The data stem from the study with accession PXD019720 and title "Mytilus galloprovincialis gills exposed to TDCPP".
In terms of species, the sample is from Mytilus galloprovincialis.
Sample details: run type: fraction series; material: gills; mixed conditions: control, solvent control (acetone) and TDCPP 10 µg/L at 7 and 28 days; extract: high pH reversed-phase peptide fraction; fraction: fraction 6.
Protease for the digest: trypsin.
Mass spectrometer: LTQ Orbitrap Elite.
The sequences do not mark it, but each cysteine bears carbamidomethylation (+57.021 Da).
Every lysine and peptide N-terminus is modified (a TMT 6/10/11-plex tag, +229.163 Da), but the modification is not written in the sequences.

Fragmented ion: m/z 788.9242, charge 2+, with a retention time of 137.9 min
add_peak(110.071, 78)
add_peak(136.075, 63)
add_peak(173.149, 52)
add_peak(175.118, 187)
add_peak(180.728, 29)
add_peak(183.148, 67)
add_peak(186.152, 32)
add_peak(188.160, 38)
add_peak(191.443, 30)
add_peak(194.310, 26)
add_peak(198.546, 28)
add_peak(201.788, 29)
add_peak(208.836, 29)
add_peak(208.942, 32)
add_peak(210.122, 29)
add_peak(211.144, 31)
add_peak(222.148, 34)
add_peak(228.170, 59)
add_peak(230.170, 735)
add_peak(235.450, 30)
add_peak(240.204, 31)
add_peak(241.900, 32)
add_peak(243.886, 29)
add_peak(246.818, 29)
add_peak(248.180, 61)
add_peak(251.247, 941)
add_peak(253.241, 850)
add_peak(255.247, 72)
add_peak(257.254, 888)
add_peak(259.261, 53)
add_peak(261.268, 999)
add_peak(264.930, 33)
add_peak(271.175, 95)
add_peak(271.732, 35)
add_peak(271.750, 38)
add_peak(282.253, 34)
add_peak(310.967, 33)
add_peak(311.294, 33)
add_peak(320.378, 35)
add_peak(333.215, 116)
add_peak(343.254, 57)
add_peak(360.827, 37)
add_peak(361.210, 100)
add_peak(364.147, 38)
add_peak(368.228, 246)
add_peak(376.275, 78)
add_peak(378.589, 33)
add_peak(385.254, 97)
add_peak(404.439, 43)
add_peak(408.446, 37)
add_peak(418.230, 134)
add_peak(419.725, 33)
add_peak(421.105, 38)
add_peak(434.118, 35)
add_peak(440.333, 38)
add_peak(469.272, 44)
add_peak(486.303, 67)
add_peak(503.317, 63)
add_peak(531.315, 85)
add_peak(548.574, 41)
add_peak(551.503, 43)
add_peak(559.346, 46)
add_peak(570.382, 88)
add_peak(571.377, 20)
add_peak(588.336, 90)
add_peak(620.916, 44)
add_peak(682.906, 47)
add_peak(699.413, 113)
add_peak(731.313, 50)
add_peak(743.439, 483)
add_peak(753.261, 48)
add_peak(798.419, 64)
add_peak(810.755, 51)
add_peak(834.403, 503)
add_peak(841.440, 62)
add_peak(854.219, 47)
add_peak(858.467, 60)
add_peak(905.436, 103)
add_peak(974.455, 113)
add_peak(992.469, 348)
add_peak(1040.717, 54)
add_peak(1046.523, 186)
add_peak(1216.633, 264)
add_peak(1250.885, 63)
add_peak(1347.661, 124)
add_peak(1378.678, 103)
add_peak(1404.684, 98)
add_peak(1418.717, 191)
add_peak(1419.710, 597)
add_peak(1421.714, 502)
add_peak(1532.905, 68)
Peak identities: 175.118: y1 +R, 385.254: y3 +PL, 486.303: y4 +T, 743.439: y7 +ASV, 858.467: y8 +D, 1046.523: y10 +GM, 1216.633: y12 +GI, 361.210: b1 +M, 418.230: b2 +G, 531.315: b3 +I, 588.336: b4 +G, 834.403: b6 +MD, 905.436: b7 +A, 992.469: b8 +S, 271.175: y2-NH3, 368.228: y3-NH3, 469.272: y4-NH3, 841.440: y8-NH3, 974.455: b8-H2O, 333.215: a1, 503.317: a3, 230.170: cleaved tag
Top candidate: MGIGMDASVTPLR
How sure: 0.99
Also possible: none
Modified residues: only the fixed ones; Formula: C64[13C]4H118N17[15N]O20S2; Theoretical neutral mass: 1575.8316 Da; Precursor error: +1.4 ppm; Matched intensity: 35%; Backbone bonds with an ion: 11 of 12; From protein: Selenide, water dikinase (MGAL_10B046055, A0A8B6EP28); Protein positions: 7-19; Organism: Mytilus galloprovincialis; Neutral mass: 1575.834 Da; Order not shown by the fragments: P11-L12